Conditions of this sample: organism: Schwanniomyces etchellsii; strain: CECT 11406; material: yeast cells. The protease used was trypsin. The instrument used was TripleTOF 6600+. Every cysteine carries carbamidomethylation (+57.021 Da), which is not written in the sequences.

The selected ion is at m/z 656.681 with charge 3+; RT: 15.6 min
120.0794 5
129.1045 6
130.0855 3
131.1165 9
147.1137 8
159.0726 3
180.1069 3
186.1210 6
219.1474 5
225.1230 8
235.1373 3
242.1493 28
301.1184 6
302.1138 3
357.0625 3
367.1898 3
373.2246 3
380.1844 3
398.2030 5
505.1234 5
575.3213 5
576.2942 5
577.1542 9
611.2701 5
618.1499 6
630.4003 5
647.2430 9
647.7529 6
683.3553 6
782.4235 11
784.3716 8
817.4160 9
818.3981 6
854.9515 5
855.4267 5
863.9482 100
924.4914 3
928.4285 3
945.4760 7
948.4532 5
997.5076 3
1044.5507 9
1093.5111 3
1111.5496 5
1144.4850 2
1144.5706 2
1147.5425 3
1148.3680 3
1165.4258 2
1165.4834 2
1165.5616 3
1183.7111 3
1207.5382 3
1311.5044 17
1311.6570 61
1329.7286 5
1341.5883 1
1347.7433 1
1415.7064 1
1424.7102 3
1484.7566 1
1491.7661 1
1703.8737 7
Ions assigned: 147.11: y1, 575.32: y6, 817.42: y9, 945.48: y10, 1044.55: y11, 863.95: y17²⁺, 242.15: b2, 924.49: b8, 130.09: y1-NH3, 1311.66: y13-H2O, 854.95: y17-H2O²⁺, 855.43: y17-NH3²⁺, 225.12: b2-NH3, 302.11: DW internal, 398.20: PGKD internal, 683.36: PGKDWV internal
Peptide candidates:
* LQPGKDWVVQNGANSAVGK (probable, 90%)
Matched intensity: 56%
Backbone bonds with an ion: 6 of 18
Neutral mass: 1967.021 Da